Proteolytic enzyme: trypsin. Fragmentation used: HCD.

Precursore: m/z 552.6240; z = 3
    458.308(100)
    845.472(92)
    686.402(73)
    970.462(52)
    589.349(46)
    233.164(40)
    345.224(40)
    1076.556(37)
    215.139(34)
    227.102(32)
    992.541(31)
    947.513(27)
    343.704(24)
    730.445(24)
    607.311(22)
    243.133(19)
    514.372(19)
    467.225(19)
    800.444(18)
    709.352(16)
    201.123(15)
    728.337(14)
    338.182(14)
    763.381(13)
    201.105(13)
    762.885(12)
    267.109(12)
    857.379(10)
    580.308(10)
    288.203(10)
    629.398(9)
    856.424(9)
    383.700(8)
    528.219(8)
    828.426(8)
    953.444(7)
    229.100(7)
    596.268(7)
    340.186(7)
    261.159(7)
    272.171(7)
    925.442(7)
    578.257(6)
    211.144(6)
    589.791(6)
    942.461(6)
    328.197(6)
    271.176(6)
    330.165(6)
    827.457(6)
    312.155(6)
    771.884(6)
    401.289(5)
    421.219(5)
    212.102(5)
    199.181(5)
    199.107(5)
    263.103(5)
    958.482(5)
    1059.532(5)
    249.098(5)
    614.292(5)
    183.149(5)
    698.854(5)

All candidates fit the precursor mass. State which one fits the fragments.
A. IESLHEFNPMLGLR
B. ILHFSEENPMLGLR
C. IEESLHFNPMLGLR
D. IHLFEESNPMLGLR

Choice A, IESLHEFNPMLGLR. Matched fragment ions of the b and y series: 17 for A, 10 for B, 13 for C and 10 for D.

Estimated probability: 99%
Identified fragments: 458.308 is y4, 686.402 is y6, 970.462 is b8, 589.349 is y5, 345.224 is y3, 1076.556 is y9, 215.139 is a2, 947.513 is y8, 343.704 is y6²⁺, 607.311 is y10²⁺, 243.133 is b2, 467.225 is internal ESLH, 800.444 is y7, 709.352 is b6, 201.123 is internal SL, 338.182 is internal SLH, 763.381 is y13-NH3²⁺, 201.105 is internal PM-CO, 762.885 is y13-H2O²⁺, 267.109 is internal HE, 580.308 is b5, 288.203 is y2, 856.424 is b7, 528.219 is internal HEFN, 828.426 is a7, 953.444 is b8-NH3, 229.100 is internal PM, 942.461 is a8, 328.197 is y3-NH3, 271.176 is y2-NH3, 330.165 is b3, 312.155 is b3-H2O, 771.884 is y13²⁺, 212.102 is internal NP, 1059.532 is y9-NH3, 249.098 is internal HE-H2O, 698.854 is y12-NH3²⁺
Another precursor seems to contribute: LFDTDLIIR (2+), giving 261.159 is b2, 401.289 is y3, 514.372 is y4, 629.398 is y5, 730.445 is y6, 845.472 is y7, 992.541 is y8